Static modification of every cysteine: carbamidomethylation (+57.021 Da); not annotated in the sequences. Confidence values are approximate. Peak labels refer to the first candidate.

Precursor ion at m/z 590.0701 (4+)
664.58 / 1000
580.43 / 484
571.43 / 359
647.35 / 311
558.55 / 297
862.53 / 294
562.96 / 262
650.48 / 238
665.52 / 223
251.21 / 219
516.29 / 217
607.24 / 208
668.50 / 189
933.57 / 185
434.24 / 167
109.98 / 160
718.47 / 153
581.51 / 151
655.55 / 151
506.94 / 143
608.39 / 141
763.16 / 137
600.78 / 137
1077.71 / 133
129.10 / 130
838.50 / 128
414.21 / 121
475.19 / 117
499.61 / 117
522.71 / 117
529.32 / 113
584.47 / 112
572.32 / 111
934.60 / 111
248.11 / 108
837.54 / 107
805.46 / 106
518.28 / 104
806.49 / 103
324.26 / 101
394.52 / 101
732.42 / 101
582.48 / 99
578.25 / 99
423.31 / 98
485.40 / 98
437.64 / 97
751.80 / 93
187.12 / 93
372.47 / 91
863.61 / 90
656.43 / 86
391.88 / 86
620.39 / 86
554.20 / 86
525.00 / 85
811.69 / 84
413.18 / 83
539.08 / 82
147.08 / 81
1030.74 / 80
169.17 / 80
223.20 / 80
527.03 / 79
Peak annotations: y1 +K = 147.08, y2 +T = 248.11, y6 = 647.35, y6++ = 324.26, y7 +A = 718.47, y8 +S = 805.46, y9 +G = 862.53, y10 +A = 933.57, y11 +P = 1030.74, y14++ +TPA = 650.48, b2 +HL = 251.21, b11++ = 580.43, b13++ +PA = 664.58, y5-NH3 = 529.32, b13-H2O++ = 655.55, a2 = 223.20, b18+++ or b11-H2O++ = 571.43, y9 iso1 = 863.61, y10 iso1 = 934.60
Putative peptide: HLALKEAGHTTPAPAGSATQAVTK (confidence 99%)
Elemental formula: C102H169N31O33 | Mass error: +0.6 ppm | Bond coverage: 11 of 23 | Protein's organism: Toxoplasma gondii

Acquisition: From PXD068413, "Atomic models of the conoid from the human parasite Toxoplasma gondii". Sampled organism(s): Toxoplasma gondii. Enzyme used for proteolysis: trypsin. Run on Orbitrap Eclipse. Fragment tolerance: 0.5 m/z.